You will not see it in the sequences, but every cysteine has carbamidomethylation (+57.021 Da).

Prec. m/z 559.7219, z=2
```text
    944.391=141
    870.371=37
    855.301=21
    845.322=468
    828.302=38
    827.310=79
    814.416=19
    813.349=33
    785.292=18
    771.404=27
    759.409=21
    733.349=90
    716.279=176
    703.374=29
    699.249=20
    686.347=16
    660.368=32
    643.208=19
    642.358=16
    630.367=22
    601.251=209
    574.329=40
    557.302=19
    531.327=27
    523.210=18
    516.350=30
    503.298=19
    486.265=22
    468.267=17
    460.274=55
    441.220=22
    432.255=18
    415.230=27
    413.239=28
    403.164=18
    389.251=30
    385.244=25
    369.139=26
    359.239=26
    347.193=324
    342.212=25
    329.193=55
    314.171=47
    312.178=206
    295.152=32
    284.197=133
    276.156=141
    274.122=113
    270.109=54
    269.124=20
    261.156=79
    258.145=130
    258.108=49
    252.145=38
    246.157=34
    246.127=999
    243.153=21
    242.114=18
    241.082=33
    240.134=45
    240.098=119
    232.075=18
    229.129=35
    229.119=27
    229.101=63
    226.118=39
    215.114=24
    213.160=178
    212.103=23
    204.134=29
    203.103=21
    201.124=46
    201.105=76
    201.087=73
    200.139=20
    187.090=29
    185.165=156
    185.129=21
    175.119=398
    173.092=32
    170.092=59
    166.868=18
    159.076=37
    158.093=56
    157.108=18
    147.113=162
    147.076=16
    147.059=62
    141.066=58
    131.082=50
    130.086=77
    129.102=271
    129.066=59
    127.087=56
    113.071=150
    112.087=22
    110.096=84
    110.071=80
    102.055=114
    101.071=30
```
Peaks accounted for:
175.119	y1
312.178	y2
441.220	y3
601.251	y4
716.279	y5
845.322	y6
944.391	y7
274.122	b2
403.164	b3
157.108	y1-H2O
158.093	y1-NH3
295.152	y2-NH3
699.249	y5-NH3
827.310	y6-H2O
828.302	y6-NH3
147.059	a1
246.127	a2
201.124	internal VE-CO
229.119	internal VE
102.055	Imm-E
110.071	Imm-H
112.087	Imm-R-NH3
Proposed peptide: (carb)-MVEDCEHR
Confidence: confident
Molecular formula: C42H67N15O17S2
Theoretical neutral mass: 1117.4281 Da
Cleavages seen: 7 of 7
From protein: Golgi apparatus protein 1 (GLG1, Q92896)
Protein's organism: Homo sapiens
Neutral mass: 1117.429 Da
Order not shown by the fragments: none

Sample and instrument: The sample under study is from Homo sapiens. Conditions of this sample: clinical group: histologically normal; time: adult; material: CD4+ T cells; extract: SDS-PAGE gel protein fractionation; method: gel fractionation, LTQ Orbitrap Velos; fraction: 38. The proteins underwent trypsin digestion. Fragmentation = HCD.